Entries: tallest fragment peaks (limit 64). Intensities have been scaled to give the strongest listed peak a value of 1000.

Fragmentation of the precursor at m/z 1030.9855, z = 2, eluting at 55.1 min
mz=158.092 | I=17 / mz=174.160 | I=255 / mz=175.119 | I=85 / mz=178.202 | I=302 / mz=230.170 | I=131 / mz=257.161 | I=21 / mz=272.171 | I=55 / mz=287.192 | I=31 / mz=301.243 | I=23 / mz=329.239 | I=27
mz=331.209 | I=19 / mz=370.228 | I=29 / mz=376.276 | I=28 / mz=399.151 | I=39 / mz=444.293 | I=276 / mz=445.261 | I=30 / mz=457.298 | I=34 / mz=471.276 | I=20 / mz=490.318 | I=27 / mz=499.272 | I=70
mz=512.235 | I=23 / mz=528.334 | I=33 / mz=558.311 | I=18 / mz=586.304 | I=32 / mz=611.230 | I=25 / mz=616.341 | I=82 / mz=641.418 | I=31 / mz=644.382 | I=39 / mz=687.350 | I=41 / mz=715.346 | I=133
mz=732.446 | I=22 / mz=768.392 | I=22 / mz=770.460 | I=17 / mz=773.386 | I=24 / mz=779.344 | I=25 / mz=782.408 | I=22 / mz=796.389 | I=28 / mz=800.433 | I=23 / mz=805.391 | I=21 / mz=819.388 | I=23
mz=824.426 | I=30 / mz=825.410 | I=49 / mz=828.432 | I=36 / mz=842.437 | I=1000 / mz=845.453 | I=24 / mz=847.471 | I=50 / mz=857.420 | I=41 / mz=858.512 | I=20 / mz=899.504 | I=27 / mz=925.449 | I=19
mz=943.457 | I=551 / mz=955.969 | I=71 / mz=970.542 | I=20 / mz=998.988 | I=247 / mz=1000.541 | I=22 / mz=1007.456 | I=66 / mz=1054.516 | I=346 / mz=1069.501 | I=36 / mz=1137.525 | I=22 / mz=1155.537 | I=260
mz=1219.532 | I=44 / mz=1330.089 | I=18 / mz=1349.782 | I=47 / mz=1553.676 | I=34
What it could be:
  (+229.16)-GM(+15.99)ESELDPDPEGDLGVR (prob. 99%)
Precursor mass error: -0.3 ppm
Cleavages seen: 8 of 16
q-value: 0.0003
Precursor neutral mass: 2059.956 Da
Residues whose order the peaks leave open: M2-E5, L6-D7, P8-D9, P10-E11, G12-D13, G15-V16
Peak assignments: y8 = 842.437; b7-CH4SO = 943.457; y10 = 1054.516; y4 = 444.293; b9-CH4SO = 1155.537; parent-CH4SO(2+) = 998.988; b5-CH4SO = 715.346; cleaved tag = 230.170; y1 = 175.119; y6 = 616.341; b3-CH4SO = 499.272; b7 = 1007.456; y8-NH3 = 825.410; b9 = 1219.532; internal DPEG = 399.151; b6-CH4SO = 828.432; b13-CH4SO = 1553.676; b4-CH4SO = 586.304; b1 = 287.192; y8-H2O = 824.426; b2-CH4SO = 370.228; internal PDPEGD = 611.230; b5 = 779.344; internal PEGDL = 512.235; y2-NH3 = 257.161; y3 = 331.209; y1-NH3 = 158.092

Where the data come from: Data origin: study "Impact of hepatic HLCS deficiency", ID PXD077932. Taxon: Mus musculus. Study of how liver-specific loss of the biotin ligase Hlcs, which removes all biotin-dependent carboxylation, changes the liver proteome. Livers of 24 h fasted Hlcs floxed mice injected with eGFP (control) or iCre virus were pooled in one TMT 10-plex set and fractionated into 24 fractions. Sample conditions: run type: fraction series; material: liver; genotype: Hlcs floxed; time: 24 h fasted; tmt mix: eGFP-injected control and iCre-injected Hlcs liver knockout; fraction: 18. Proteolysis: trypsin. Fragmentation by HCD; spectra measured on Orbitrap Fusion Lumos.